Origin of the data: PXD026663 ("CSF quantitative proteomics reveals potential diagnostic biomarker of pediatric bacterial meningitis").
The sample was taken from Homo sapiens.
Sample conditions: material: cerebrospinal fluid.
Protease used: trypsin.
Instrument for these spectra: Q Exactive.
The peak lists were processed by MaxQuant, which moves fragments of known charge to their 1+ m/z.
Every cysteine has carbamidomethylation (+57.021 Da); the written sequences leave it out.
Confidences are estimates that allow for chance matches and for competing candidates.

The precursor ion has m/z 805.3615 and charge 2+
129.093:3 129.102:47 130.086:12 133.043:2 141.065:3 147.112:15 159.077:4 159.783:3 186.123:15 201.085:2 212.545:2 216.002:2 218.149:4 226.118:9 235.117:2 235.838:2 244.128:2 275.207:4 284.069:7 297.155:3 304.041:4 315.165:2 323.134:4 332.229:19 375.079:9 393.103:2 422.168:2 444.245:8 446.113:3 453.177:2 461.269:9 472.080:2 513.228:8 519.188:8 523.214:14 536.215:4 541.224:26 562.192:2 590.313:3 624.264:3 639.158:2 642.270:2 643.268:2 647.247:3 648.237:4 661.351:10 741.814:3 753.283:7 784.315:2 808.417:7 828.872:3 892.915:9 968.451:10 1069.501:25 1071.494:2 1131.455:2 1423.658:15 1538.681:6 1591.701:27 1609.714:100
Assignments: 129.102 [y1-H2O] | 130.086 [y1-NH3] | 133.043 [C(cam) immonium] | 147.112 [y1] | 159.077 [a2] | 275.207 [y2] | 297.155 [EGK-H2O internal] | 315.165 [EGK internal] | 332.229 [y3] | 444.245 [y4-NH3] | 461.269 [y4] | 513.228 [a5] | 523.214 [b5-H2O] | 541.224 [b5] | 590.313 [y5] | 624.264 [b6-H2O] | 642.270 [b6] | 661.351 [y6] | 808.417 [y7] | 968.451 [y8] | 1069.501 [y9] | 1423.658 [y12] | 1538.681 [y13] | 1609.714 [precursor]
Proposed sequence: ADD(-18.01)KETCFAEEGKK (prob. 0.60); alternatively AD(-18.01)DKETCFAEEGKK (prob. 0.15); alternatively ADDKE(-18.01)TCFAEEGKK (prob. 0.10)
Precursor neutral mass: 1608.708 Da